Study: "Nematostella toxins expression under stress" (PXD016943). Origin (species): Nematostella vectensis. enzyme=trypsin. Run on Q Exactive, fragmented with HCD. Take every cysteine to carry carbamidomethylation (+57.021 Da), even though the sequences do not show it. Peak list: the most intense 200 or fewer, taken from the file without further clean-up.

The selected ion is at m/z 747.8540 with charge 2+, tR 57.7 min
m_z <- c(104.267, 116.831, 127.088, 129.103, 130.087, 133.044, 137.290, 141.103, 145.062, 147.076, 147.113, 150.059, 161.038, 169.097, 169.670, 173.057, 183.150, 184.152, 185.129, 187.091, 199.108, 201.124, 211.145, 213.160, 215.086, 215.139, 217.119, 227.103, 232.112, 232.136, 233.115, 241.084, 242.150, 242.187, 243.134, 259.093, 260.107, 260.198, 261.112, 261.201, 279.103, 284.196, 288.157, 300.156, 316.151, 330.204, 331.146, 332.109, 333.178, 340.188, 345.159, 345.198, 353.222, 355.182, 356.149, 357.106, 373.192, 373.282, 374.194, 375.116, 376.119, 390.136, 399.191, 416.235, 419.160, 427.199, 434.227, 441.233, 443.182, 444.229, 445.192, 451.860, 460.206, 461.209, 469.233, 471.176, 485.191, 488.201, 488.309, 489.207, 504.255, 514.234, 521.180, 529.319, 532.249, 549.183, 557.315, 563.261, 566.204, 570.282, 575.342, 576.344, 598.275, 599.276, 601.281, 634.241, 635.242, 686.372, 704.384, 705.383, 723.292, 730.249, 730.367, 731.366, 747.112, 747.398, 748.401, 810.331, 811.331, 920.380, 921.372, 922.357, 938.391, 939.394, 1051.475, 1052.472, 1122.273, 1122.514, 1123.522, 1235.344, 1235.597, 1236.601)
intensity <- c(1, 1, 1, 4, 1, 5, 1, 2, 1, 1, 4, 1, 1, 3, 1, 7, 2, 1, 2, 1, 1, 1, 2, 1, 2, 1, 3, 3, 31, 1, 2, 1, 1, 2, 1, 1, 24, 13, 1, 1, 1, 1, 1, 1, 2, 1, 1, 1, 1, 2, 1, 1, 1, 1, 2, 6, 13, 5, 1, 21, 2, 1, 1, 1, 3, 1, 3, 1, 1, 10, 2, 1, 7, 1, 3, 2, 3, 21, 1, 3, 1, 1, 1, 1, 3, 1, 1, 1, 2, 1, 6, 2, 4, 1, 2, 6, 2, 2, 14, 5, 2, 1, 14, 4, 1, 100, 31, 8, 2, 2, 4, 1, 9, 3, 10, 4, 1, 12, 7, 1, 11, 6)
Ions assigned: y1-H2O (129.103) | y1-NH3 (130.087) | a1 (133.044) | y1 (147.113) | int. LA (185.129) | int. VL (213.160) | a2 (232.112) | a2 13C (233.115) | int. IQ (242.150) | b2 (260.107) | b2 13C (261.112) | int. VLA (284.196) | y3-NH3 (316.151) | y3 (333.178) | a3 (345.198) | b3-H2O (355.182) | b3 (373.192) | b3 13C (374.194) | a4 (416.235) | y4 (434.227) | b4 (444.229) | a5 (529.319) | b5 (557.315) | y7 (810.331) | y7 13C (811.331) | y8-H2O (920.380) | y8-NH3 (921.372) | y8 (938.391) | y8 13C (939.394) | y9 (1051.475) | y9 13C (1052.472) | y10 (1122.514) | y10 13C (1123.522) | y11 (1235.597) | y11 13C (1236.601)
Candidates:
* CVLAIQSCETGEK, probability 99%
Modified residues: only the fixed ones; Formula: C60H103N17O23S2; Calculated mass: 1493.6854 Da; Precursor mass error: +5.4 ppm; Share of listed intensity explained: 35%; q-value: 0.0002; Protein: Kazal-like domain-containing protein (NEMVEDRAFT_v1g113651, A7SCV8); Precursor neutral mass: 1493.693 Da; Residues the ladder does not order: C1-V2, S7-E9, G11-E12